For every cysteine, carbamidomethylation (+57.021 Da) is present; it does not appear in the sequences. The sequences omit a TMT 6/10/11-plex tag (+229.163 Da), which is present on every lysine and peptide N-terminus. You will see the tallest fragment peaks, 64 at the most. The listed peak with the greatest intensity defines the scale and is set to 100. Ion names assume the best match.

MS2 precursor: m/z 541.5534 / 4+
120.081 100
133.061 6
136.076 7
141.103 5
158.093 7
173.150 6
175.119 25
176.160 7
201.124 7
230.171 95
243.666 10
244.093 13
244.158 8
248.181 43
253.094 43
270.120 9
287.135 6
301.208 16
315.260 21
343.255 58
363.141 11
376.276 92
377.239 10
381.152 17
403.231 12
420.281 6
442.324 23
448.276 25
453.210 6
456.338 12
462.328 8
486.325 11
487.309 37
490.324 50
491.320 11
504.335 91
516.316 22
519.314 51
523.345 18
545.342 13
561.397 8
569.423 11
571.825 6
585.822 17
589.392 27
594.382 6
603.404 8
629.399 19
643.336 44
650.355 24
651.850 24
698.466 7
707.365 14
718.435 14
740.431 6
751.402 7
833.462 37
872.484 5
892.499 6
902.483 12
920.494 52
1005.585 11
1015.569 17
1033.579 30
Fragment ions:
376.276,y1 +K
504.335,y2 +Q
603.404,y3 +V
343.255,b1 +L
490.324,b2 +F
589.392,b3 +V
718.435,b4 +E
833.462,b5 +D
920.494,b6 +S
1033.579,b7 +I
585.822,b8^2 +H
643.336,b9^2 +D
707.365,b10^2 +Q
486.325,y2-H2O
487.309,y2-NH3
244.158,y2-NH3^2
902.483,b6-H2O
1015.569,b7-H2O
315.260,a1
462.328,a2
561.397,a3
892.499,a6
1005.585,a7
201.124,int. SI
244.093,int. DQ
253.094,int. HD
381.152,int. HDQ
453.210,int. DSIH
120.081,immonium F
230.171,whole tag
Shortlist:
1. LFVEDSIHDQFVQK: 99%
Calculated monoisotopic mass: 2162.1777 Da
Precursor mass error: +3.1 ppm
Share of listed intensity explained: 67%
Cleavages seen: 13 of 13
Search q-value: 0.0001
Protein: Cytosolic 10-formyltetrahydrofolate dehydrogenase (Aldh1l1, Q8R0Y6)
Position in protein: 713-726
Measured neutral mass: 2162.184 Da
Order not fixed by the main ion series: none

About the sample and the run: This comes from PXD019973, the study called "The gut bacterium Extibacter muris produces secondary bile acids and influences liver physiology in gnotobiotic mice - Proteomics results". Derived from Mus musculus. Conditions of this sample: material: liver. Proteolytic enzyme: trypsin. Acquisition instrument: Q Exactive HF.